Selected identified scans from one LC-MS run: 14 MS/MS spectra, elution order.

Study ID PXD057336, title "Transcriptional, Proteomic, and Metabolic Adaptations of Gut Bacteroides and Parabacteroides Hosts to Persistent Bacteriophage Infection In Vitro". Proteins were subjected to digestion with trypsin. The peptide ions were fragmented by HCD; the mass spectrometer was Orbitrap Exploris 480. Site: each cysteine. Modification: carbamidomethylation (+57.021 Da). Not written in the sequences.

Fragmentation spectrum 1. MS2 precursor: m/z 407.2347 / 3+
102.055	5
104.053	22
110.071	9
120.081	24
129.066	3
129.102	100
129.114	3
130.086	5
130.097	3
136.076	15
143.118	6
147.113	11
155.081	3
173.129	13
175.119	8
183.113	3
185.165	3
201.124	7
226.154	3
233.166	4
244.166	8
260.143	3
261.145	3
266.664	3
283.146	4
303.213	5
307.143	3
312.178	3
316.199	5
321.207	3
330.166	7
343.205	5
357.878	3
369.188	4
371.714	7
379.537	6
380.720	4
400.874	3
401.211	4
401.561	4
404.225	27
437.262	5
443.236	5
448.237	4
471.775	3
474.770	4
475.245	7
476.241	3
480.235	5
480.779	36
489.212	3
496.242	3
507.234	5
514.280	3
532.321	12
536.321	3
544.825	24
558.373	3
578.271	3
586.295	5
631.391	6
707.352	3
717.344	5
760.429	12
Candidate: MKSIEVKGTAR (confidence 0.90)
PTMs: none
Molecular formula: C51H94N16O16S
Error: +5.6 ppm
Explained intensity: 39%
Fragment assignments: E immonium at 102.055; M immonium at 104.053; R immonium at 129.114; y1 at 175.119; b2 at 260.143; y5²⁺ at 266.664; y6²⁺ at 316.199; SIE internal at 330.166; y7-H2O²⁺ at 371.714; y7²⁺ at 380.720; precursor-NH3³⁺ at 401.561; y4 at 404.225; y8²⁺ at 437.262; b4-NH3 at 443.236; y9-H2O²⁺ at 471.775; y9²⁺ at 480.779; b10-H2O²⁺ at 514.280; y5 at 532.321; y10²⁺ at 544.825; y6 at 631.391; y7 at 760.429

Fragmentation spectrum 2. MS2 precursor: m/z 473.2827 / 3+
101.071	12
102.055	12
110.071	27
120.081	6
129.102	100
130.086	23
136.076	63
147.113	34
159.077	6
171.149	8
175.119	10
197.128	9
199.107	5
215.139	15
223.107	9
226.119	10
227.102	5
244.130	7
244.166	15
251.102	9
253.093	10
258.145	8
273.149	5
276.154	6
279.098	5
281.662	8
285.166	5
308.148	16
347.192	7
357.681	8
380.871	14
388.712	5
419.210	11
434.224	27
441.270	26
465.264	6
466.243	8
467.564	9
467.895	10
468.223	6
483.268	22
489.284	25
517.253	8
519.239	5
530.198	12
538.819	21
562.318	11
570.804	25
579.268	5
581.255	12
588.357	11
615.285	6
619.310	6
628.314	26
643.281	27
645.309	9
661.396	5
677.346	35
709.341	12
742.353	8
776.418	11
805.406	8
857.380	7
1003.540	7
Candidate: EIVVTSKTGEVKK (confidence 0.90)
PTMs: none
Molecular formula: C62H112N16O21
Error: +5.3 ppm
Explained intensity: 29%
Fragment assignments: a1 at 102.055; y1-H2O at 129.102; y1-NH3 at 130.086; y1 at 147.113; a2 at 215.139; b4 at 441.270; y9²⁺ at 489.284; y10²⁺ at 538.819; y11²⁺ at 588.357

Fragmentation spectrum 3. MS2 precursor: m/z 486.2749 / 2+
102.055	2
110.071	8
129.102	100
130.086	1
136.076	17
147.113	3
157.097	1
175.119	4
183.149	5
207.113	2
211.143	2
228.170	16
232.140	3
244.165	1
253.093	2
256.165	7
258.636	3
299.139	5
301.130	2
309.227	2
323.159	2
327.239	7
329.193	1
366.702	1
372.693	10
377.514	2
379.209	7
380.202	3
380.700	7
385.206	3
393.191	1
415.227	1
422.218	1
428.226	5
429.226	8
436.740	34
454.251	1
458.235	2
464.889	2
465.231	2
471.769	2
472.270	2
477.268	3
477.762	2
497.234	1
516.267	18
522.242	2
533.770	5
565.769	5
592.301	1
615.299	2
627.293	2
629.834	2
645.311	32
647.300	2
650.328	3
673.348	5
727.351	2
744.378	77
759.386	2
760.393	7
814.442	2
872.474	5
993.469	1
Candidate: VKVEHFGR (confidence 0.99)
PTMs: none
Molecular formula: C44H70N14O11
Error: +0.4 ppm
Explained intensity: 52%
Fragment assignments: E immonium at 102.055; H immonium at 110.071; y1 at 175.119; b2-NH3 at 211.143; b2 at 228.170; y2 at 232.140; y4²⁺ at 258.636; b3-H2O at 309.227; y5²⁺ at 323.159; b3 at 327.239; y6²⁺ at 372.693; y3 at 379.209; y7-NH3²⁺ at 428.226; y7²⁺ at 436.740; precursor-H2O²⁺ at 477.268; precursor-NH3²⁺ at 477.762; y4 at 516.267; y5-H2O at 627.293; y5 at 645.311; y6-NH3 at 727.351; y6 at 744.378; y7 at 872.474

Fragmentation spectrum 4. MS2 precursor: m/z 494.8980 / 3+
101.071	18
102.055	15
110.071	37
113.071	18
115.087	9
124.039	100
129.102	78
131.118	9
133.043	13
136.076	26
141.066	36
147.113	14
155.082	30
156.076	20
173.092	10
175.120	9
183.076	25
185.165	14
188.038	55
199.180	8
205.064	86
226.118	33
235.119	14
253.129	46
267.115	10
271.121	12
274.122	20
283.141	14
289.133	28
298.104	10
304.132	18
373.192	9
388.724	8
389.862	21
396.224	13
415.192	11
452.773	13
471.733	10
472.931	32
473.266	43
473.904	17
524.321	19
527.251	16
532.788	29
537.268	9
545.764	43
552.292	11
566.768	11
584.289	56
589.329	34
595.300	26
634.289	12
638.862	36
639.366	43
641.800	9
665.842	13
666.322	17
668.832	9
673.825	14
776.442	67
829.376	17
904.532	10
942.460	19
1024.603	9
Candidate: EADPQLYEDM[Oxidation]KK (confidence 0.99)
PTMs: oxidation on M10
Molecular formula: C63H99N15O24S
Error: +0.9 ppm
Explained intensity: 24%
Fragment assignments: Q immonium at 101.071; a1 at 102.055; y1-H2O at 129.102; Y immonium at 136.076; y1 at 147.113; a2 at 173.092; b2-H2O at 183.076; b3-H2O at 298.104; y9³⁺ at 389.862; y6²⁺ at 415.192; y7²⁺ at 471.733; y8-NH3²⁺ at 527.251; y4 at 537.268; y9-CH4SO²⁺ at 552.292; y9²⁺ at 584.289; y10²⁺ at 641.800; y6 at 829.376; y7 at 942.460

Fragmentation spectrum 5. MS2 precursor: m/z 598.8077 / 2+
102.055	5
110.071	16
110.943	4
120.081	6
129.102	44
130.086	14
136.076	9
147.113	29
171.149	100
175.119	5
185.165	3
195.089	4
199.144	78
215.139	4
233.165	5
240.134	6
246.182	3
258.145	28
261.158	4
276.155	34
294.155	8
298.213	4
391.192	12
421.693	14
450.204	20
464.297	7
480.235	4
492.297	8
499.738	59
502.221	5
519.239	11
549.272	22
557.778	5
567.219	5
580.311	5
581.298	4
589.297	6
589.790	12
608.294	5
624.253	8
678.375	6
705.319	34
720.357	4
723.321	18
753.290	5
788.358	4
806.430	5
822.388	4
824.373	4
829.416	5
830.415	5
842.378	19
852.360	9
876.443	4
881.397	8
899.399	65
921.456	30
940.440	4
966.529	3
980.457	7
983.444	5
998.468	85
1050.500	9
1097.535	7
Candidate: VVVGHWQDEK (confidence 0.99)
PTMs: none
Molecular formula: C54H81N15O16
Error: +1.9 ppm
Explained intensity: 81%
Fragment assignments: E immonium at 102.055; H immonium at 110.071; y1-H2O at 129.102; y1-NH3 at 130.086; y1 at 147.113; a2 at 171.149; GH internal at 195.089; b2 at 199.144; y2-H2O at 258.145; y2 at 276.155; VGH internal at 294.155; b3 at 298.213; y6²⁺ at 421.693; y7²⁺ at 450.204; a5 at 464.297; VGHW internal at 480.235; b5 at 492.297; y8²⁺ at 499.738; y4 at 519.239; y9²⁺ at 549.272; b6 at 678.375; y5 at 705.319; b7 at 806.430; y6-H2O at 824.373; y6 at 842.378; y7-H2O at 881.397; y7 at 899.399; b8 at 921.456; y8-H2O at 980.457; y8 at 998.468; b9 at 1050.500; y9 at 1097.535

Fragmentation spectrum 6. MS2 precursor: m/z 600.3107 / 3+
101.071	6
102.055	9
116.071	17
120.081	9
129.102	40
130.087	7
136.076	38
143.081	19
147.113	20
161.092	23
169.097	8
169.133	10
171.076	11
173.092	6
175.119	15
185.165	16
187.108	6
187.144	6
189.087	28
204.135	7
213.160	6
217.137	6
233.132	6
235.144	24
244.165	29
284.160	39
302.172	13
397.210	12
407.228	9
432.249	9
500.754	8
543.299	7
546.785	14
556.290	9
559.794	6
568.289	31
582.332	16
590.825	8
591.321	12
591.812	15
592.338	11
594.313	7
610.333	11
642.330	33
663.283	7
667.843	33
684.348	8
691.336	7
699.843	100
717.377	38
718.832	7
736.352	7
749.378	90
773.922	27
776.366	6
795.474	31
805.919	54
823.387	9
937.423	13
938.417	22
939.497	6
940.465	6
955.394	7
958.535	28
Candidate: STLVDTAGRVDKFM[Oxidation]SR (confidence 0.99)
PTMs: oxidation on M14
Molecular formula: C75H127N23O26S
Error: +3.3 ppm
Explained intensity: 50%
Fragment assignments: F immonium at 120.081; a2 at 161.092; b2-H2O at 171.076; TA internal at 173.092; y1 at 175.119; LV-CO internal at 185.165; b2 at 189.087; LV internal at 213.160; b3-H2O at 284.160; b3 at 302.172; y9²⁺ at 556.290; y11-CH4SO²⁺ at 610.333; y11²⁺ at 642.330; y12-CH4SO²⁺ at 667.843; y5 at 684.348; y12-NH3²⁺ at 691.336; y12²⁺ at 699.843; y13-CH4SO²⁺ at 717.377; y13²⁺ at 749.378; y14-CH4SO²⁺ at 773.922; y14²⁺ at 805.919

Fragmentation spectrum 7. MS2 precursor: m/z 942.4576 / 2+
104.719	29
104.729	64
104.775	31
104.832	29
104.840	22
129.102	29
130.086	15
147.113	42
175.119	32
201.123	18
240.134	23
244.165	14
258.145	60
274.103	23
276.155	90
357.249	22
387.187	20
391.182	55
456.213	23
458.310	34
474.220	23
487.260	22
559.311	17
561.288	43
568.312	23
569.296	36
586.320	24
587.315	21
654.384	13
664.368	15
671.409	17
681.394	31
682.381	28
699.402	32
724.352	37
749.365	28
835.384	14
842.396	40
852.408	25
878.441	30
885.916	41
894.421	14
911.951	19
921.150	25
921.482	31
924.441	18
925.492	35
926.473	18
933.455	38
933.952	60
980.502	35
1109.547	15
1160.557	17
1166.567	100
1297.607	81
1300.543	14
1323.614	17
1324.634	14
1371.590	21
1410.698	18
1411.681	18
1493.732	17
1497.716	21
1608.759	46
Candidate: LSGESLMGEKQYGIDEK (confidence 0.99)
PTMs: none
Molecular formula: C80H130N20O30S
Error: +1.3 ppm
Explained intensity: 60%
Fragment assignments: y1-H2O at 129.102; y1-NH3 at 130.086; y1 at 147.113; b2 at 201.123; b3-H2O at 240.134; b3 at 258.145; SGE internal at 274.103; y2 at 276.155; b4 at 387.187; y3 at 391.182; b5-H2O at 456.213; b5 at 474.220; y5 at 561.288; b6-H2O at 569.296; y6 at 724.352; y13²⁺ at 749.365; y7-NH3 at 835.384; y15²⁺ at 842.396; y7 at 852.408; y16²⁺ at 885.916; precursor-H2O²⁺ at 933.455; precursor-H2O²⁺ isotope at 933.952; y8 at 980.502; y9 at 1109.547; b11 at 1160.557; y10 at 1166.567; y11 at 1297.607; b12 at 1323.614; y12 at 1410.698; b14 at 1493.732; y13 at 1497.716; b15 at 1608.759

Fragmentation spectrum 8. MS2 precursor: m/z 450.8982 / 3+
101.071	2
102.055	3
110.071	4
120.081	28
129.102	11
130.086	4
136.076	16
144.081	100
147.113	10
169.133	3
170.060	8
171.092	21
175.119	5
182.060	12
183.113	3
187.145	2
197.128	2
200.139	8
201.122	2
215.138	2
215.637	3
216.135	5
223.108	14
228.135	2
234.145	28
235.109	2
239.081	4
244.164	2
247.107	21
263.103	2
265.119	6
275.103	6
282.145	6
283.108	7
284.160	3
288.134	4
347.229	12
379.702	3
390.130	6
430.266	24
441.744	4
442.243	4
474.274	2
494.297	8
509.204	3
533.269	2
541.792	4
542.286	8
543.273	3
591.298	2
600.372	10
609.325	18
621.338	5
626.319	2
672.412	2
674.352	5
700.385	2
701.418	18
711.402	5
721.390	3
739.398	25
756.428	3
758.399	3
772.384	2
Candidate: SYQTLHFELGR (confidence 0.90)
PTMs: none
Molecular formula: C61H91N17O18
Error: -0.0 ppm
Explained intensity: 18%
Fragment assignments: Q immonium at 101.071; E immonium at 102.055; H immonium at 110.071; F immonium at 120.081; Y immonium at 136.076; y1 at 175.119; a2 at 223.108; y6²⁺ at 379.702; y4 at 474.274; y9-H2O²⁺ at 541.792; y9-NH3²⁺ at 542.286; y5 at 621.338; y6 at 758.399

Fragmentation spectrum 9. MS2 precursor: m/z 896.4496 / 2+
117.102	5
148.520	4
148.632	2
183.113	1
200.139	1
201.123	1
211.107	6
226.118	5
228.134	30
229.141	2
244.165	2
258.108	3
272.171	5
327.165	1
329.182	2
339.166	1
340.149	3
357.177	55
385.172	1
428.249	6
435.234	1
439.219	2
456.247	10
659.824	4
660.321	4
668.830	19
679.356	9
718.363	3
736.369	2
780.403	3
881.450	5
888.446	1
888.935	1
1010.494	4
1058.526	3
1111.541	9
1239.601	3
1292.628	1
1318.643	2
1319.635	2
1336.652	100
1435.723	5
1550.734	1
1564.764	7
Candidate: VQEVPQTETTPFYPR (confidence 0.99)
PTMs: none
Molecular formula: C81H122N20O26
Error: +0.4 ppm
Explained intensity: 92%
Fragment assignments: a2 at 200.139; b2-NH3 at 211.107; PQ internal at 226.118; b2 at 228.134; QE internal at 258.108; y2 at 272.171; PQT internal at 327.165; a3 at 329.182; b3-H2O at 339.166; b3-NH3 at 340.149; b3 at 357.177; a4 at 428.249; y3 at 435.234; b4-NH3 at 439.219; b4 at 456.247; y11-H2O²⁺ at 659.824; y11-NH3²⁺ at 660.321; y11²⁺ at 668.830; y5 at 679.356; y12²⁺ at 718.363; y6 at 780.403; y7 at 881.450; y8 at 1010.494; y9 at 1111.541; y10 at 1239.601; y11-H2O at 1318.643; y11-NH3 at 1319.635; y11 at 1336.652; y12 at 1435.723; y13 at 1564.764

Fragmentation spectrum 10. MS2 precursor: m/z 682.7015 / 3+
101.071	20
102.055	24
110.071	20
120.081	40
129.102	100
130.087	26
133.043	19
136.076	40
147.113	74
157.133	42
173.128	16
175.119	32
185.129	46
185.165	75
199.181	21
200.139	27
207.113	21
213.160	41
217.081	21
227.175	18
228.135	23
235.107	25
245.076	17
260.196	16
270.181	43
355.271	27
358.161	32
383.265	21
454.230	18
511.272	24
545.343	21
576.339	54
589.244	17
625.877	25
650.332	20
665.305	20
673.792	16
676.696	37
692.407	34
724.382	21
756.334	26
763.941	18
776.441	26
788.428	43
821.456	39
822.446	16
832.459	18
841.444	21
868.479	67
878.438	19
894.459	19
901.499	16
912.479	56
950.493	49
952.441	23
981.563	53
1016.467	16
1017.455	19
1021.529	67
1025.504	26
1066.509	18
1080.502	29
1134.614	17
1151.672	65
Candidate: EDLLKGNAAIAEEFGKNVK (confidence 0.99)
PTMs: none
Molecular formula: C90H148N24O30
Error: +1.6 ppm
Explained intensity: 40%
Fragment assignments: a1 at 102.055; F immonium at 120.081; y1-H2O at 129.102; y1-NH3 at 130.087; y1 at 147.113; a2 at 217.081; b2 at 245.076; LLK internal at 355.271; b3 at 358.161; y9²⁺ at 511.272; y5 at 545.343; precursor-H2O³⁺ at 676.696; y6 at 692.407; y14²⁺ at 724.382; y15²⁺ at 788.428; y7 at 821.456; b8 at 841.444; b9-H2O at 894.459; b9 at 912.479; y8 at 950.493; y9 at 1021.529; y10 at 1134.614

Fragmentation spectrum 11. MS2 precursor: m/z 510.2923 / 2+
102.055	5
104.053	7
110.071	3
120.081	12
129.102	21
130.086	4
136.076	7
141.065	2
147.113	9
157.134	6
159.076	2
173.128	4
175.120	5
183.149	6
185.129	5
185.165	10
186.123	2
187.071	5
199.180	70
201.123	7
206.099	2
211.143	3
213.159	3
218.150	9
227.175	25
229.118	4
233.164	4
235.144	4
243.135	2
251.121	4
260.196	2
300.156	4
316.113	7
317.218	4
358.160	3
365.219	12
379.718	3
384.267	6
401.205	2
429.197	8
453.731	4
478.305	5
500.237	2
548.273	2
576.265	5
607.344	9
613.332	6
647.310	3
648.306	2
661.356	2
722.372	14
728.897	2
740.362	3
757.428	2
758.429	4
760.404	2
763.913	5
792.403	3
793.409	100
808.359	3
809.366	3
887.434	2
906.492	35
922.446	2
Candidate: ILADELFAK (confidence 0.99)
PTMs: none
Molecular formula: C48H78N10O14
Error: +0.1 ppm
Explained intensity: 72%
Fragment assignments: E immonium at 102.055; F immonium at 120.081; y1-H2O at 129.102; y1-NH3 at 130.086; y1 at 147.113; LA-CO internal at 157.134; AD-CO internal at 159.076; LA internal at 185.129; AD internal at 187.071; a2 at 199.180; y2-NH3 at 201.123; y2 at 218.150; b2 at 227.175; EL internal at 243.135; LAD internal at 300.156; ADE internal at 316.113; DEL internal at 358.160; y3 at 365.219; LADE internal at 429.197; y4 at 478.305; y5 at 607.344; y6 at 722.372; y7 at 793.409; y8 at 906.492

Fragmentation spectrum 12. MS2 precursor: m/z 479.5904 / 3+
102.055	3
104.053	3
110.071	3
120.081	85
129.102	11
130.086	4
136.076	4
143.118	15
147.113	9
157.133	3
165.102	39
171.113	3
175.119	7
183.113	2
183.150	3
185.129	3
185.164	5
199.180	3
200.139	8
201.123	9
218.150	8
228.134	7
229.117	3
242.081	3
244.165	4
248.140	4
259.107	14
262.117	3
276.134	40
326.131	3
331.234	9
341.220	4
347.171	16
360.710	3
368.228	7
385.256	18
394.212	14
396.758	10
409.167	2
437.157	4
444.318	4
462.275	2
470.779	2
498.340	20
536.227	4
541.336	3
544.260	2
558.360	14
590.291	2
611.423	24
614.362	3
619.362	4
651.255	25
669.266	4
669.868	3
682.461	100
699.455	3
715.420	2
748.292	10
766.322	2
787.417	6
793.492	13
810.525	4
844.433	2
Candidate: EGMHVDPLNILAK (confidence 0.99)
PTMs: none
Molecular formula: C63H105N17O19S
Error: +0.0 ppm
Explained intensity: 20%
Fragment assignments: a1 at 102.055; M immonium at 104.053; H immonium at 110.071; y1-H2O at 129.102; y1-NH3 at 130.086; y1 at 147.113; y2-H2O at 200.139; y2-NH3 at 201.123; y2 at 218.150; b6-H2O²⁺ at 326.131; y3 at 331.234; b4-H2O at 437.157; y4 at 444.318; b5-H2O at 536.227; y5-NH3 at 541.336; y5 at 558.360; b6-H2O at 651.255; b6 at 669.266; b7 at 766.322
Likely also present: FQAILPLR [z=2] - y1 at 175.119; b2 at 276.134; b3 at 347.171; y3 at 385.256; y4 at 498.340; y5 at 611.423; y6 at 682.461; y7 at 810.525

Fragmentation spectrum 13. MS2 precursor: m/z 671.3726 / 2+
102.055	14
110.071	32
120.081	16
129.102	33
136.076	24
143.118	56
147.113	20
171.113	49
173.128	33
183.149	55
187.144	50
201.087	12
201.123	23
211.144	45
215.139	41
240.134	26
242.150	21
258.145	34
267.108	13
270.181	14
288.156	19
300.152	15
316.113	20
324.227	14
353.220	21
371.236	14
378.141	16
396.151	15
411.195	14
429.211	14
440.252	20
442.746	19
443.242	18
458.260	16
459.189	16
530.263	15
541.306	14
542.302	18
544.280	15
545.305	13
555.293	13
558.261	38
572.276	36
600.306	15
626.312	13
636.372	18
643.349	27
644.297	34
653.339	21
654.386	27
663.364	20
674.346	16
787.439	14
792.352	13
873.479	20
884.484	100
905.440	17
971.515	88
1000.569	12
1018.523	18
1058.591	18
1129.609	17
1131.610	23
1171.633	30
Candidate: AVSISPIEALRAD (confidence 0.99)
PTMs: none
Molecular formula: C58H100N16O20
Error: +0.5 ppm
Explained intensity: 33%
Fragment assignments: E immonium at 102.055; a2 at 143.118; b2 at 171.113; b3-H2O at 240.134; b3 at 258.145; SIS internal at 288.156; b4-H2O at 353.220; b5-H2O at 440.252; y8²⁺ at 442.746; b5 at 458.260; y5 at 545.305; y6 at 674.346; y8 at 884.484; y9 at 971.515; y11 at 1171.633

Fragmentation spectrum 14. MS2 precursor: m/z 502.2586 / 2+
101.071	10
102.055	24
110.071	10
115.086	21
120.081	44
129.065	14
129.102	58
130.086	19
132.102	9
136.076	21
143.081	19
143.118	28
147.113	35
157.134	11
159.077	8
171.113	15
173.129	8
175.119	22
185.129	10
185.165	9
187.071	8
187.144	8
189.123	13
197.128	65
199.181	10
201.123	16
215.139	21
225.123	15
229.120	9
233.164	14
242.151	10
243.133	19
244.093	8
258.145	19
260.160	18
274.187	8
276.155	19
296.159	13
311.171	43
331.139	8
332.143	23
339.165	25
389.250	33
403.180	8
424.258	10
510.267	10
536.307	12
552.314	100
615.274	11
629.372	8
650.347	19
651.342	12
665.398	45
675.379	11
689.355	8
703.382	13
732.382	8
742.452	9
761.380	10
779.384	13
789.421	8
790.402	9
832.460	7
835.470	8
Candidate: [Gln->pyro-Glu]-QIENFLEK (confidence 0.99)
PTMs: cyclisation to pyroglutamate on the N-terminus
Molecular formula: C46H70N10O15
Error: +0.4 ppm
Explained intensity: 32%
Fragment assignments: Q immonium at 101.071; E immonium at 102.055; F immonium at 120.081; y1-H2O at 129.102; y1-NH3 at 130.086; y1 at 147.113; a2 at 197.128; b2 at 225.123; y2-H2O at 258.145; y2 at 276.155; y4 at 536.307; b5 at 615.274; y5 at 650.347; y6-H2O at 761.380; y6 at 779.384